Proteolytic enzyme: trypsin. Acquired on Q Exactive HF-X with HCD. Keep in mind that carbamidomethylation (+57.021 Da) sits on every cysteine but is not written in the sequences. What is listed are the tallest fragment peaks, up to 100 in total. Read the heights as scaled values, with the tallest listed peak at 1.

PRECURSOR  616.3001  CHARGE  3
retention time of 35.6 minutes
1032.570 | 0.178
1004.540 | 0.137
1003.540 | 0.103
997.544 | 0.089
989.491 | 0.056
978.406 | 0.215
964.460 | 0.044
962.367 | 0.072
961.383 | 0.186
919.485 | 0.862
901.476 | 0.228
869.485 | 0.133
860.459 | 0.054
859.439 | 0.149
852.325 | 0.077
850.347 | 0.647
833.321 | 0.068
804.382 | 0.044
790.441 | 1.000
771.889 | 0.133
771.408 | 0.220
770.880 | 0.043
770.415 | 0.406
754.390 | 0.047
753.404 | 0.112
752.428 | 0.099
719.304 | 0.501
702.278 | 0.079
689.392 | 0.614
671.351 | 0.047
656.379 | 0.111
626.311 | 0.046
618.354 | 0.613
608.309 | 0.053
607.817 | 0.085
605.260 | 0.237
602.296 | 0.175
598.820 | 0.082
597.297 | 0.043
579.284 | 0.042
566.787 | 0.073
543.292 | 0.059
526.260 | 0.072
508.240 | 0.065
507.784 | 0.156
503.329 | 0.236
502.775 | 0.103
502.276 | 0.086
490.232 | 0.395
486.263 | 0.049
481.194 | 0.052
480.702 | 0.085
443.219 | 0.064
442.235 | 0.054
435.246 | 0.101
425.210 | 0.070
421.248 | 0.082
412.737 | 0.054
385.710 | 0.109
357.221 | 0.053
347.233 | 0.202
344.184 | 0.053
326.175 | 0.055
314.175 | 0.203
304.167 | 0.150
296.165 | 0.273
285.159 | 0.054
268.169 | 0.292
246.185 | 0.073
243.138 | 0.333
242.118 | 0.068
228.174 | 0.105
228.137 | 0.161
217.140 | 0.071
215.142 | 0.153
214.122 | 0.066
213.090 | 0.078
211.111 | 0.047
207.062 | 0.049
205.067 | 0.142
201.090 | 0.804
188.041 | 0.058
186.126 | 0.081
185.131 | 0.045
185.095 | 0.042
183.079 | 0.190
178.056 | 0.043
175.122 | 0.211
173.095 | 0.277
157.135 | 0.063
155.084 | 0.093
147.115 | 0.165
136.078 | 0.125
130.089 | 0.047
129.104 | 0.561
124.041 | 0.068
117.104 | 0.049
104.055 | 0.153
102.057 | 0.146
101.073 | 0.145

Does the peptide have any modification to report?
No.

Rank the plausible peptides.
1. VKEEGLNVQMNDGEER (confidence 0.99)

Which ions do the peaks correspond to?
101.073 -> Imm-Q; 102.057 -> Imm-E; 104.055 -> Imm-M; 175.122 -> y1; 228.174 -> b2; 285.159 -> GLN internal; 304.167 -> y2; 357.221 -> b3; 385.710 -> b7^2; 435.246 -> b8^2; 480.702 -> y8-H2O^2; 481.194 -> y8-NH3^2; 486.263 -> b4; 490.232 -> y4; 526.260 -> b5-NH3; 605.260 -> y5; 702.278 -> y6-NH3; 719.304 -> y6; 770.415 -> b7; 833.321 -> y7-NH3; 850.347 -> y7; 869.485 -> b8; 961.383 -> y8-NH3; 978.406 -> y8; 997.544 -> b9
Probably mixed in: EAIETADGVTVK (2+, m/z 616.83): 147.115 -> y1; 201.090 -> b2; 246.185 -> y2; 314.175 -> b3; 347.233 -> y3; 443.219 -> b4; 503.329 -> y5; 618.354 -> y6; 689.392 -> y7; 790.441 -> y8; 919.485 -> y9; 1032.570 -> y10